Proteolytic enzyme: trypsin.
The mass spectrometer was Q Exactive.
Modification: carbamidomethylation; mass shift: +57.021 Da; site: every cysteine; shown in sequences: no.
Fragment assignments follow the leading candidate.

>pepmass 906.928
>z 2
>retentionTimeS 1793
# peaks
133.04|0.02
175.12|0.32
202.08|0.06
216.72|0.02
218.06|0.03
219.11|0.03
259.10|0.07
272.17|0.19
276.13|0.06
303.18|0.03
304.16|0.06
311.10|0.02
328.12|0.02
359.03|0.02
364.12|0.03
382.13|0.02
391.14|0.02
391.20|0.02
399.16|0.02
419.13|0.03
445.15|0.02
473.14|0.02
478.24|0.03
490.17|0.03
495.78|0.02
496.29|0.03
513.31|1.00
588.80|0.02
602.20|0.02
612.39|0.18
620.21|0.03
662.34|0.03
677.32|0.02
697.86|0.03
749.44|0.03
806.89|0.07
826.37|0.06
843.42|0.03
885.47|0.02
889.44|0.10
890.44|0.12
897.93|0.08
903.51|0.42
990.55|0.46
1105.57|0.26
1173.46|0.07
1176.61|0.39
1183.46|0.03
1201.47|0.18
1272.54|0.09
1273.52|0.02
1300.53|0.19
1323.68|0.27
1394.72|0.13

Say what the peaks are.
175.12 [y1 +R] | 303.18 [y2 +Q] | 513.31 [y4 +PI] | 612.39 [y5 +V] | 749.44 [y6 +H] | 903.51 [y8 +PG] | 990.55 [y9 +S] | 495.78 [y9^2] | 1105.57 [y10 +D] | 1176.61 [y11 +A] | 588.80 [y11^2] | 1323.68 [y12 +F] | 662.34 [y12^2] | 1394.72 [y13 +A] | 697.86 [y13^2] | 202.08 [b2 +SN] | 259.10 [b3 +G] | 419.13 [b4 +C] | 490.17 [b5 +A] | 1201.47 [b12] | 1300.53 [b13 +V] | 496.29 [y4-17] | 473.14 [b5-17] | 620.21 [b6-17] | 1183.46 [b12-18] | 391.14 [a4] | 1272.54 [a13] | 218.06 [internal GC] | 219.11 [internal AF] | 133.04 [immonium C(cam)]

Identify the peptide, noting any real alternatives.
SNGCAFADSPGHVPIQR (prob. 99%)